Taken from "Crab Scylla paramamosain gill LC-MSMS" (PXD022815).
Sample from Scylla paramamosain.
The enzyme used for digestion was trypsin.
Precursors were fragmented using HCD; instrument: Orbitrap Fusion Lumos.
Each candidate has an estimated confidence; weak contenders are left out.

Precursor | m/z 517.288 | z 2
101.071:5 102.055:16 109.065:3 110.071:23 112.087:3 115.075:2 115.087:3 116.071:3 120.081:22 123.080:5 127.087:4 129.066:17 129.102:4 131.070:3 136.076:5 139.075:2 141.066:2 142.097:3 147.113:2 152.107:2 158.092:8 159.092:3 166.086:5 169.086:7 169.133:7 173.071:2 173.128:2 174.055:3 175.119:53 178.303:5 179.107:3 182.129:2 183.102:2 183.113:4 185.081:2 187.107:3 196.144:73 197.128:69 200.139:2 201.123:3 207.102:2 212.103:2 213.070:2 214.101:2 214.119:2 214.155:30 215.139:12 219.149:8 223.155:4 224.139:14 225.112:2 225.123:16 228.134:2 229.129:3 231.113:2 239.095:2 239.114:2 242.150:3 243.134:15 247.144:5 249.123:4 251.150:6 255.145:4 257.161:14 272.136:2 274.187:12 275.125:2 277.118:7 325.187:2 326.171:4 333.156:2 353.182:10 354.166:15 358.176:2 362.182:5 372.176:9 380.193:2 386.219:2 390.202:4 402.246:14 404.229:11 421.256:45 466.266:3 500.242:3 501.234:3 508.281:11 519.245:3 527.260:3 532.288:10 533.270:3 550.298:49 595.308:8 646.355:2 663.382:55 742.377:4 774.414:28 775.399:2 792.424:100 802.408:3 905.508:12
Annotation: 175.119 = y1 | 274.187 = y2 | 421.256 = y3 | 550.298 = y4 | 663.382 = y5 | 792.424 = y6 | 905.508 = y7 | 242.150 = b2 | 158.092 = y1-NH3 | 257.161 = y2-NH3 | 404.229 = y3-NH3 | 532.288 = y4-H2O | 533.270 = y4-NH3 | 646.355 = y5-NH3 | 774.414 = y6-H2O | 775.399 = y6-NH3 | 224.139 = b2-H2O | 225.123 = b2-NH3 | 353.182 = b3-H2O | 354.166 = b3-NH3 | 466.266 = b4-H2O | 595.308 = b5-H2O | 742.377 = b6-H2O | 101.071 = a1 | 214.155 = a2 | 508.281 = parent-H2O²⁺ | 215.139 = IE-CO internal | 219.149 = FV-CO internal | 243.134 = IE internal | 247.144 = FV internal | 249.123 = EF-CO internal | 277.118 = EF internal | 372.176 = ELE internal | 390.202 = LEF internal | 519.245 = ELEF internal | 102.055 = imm. E | 112.087 = imm. R-NH3 | 120.081 = imm. F
Candidates, best first:
1. QIELEFVR [0.99]
Mods: none
Monoisotopic mass: 1032.5604 Da
Bond coverage: 7 of 7
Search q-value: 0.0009
Source protein: CLIP domain-containing serine protease (PPAF-1, A0A139ZSY5)
Neutral mass: 1032.561 Da
Peptide ends: one end was not made by the enzyme